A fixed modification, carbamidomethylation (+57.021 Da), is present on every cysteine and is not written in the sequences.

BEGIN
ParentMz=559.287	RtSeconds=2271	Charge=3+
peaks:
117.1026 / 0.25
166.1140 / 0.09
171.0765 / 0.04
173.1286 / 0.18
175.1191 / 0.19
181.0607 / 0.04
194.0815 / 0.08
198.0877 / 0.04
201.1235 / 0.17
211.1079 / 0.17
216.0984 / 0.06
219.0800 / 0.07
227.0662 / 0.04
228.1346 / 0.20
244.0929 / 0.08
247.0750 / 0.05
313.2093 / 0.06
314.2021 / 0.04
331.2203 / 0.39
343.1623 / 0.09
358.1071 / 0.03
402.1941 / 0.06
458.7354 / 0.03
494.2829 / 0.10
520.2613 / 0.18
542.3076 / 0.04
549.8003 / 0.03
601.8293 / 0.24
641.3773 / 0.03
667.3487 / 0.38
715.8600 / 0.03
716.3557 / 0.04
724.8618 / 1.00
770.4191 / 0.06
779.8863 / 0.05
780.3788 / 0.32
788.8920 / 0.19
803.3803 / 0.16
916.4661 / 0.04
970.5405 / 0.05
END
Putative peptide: VQN(deam)MSQSIEVLDRR, probability 99%
Modifications: deamidation on N3
Molecular formula: C68H118N22O25S
Monoisotopic mass: 1674.8359 Da
Source protein: Noelin (OLFM1, Q99784)
Location: 101-114
Taxon: Homo sapiens
Measured neutral mass: 1674.839 Da
Residues the ladder does not order: S5-Q6, S7-D12
Peak assignments: [(166.11, "y2++"), (173.13, "int. SI-CO"), (175.12, "y1"), (198.09, "int. SQ-H2O"), (201.12, "int. SI"), (211.11, "b2-NH3"), (216.10, "int. SQ"), (219.08, "int. MS"), (228.13, "b2"), (244.09, "int. QN(deam)"), (247.08, "int. N(deam)M"), (313.21, "y2-H2O"), (331.22, "y2"), (343.16, "b3"), (494.28, "y8++"), (542.31, "y4-NH3"), (549.80, "y9-NH3++"), (601.83, "y10++"), (641.38, "y5-NH3"), (667.35, "y11++"), (715.86, "y12-H2O++"), (716.36, "y12-NH3++"), (724.86, "y12++"), (770.42, "y6-NH3"), (779.89, "y13-H2O++"), (780.38, "y13-NH3++"), (788.89, "y13++"), (970.54, "y8-NH3")]

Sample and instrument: The sample originates from Homo sapiens. The protease here was trypsin. Precursor fragmentation: HCD.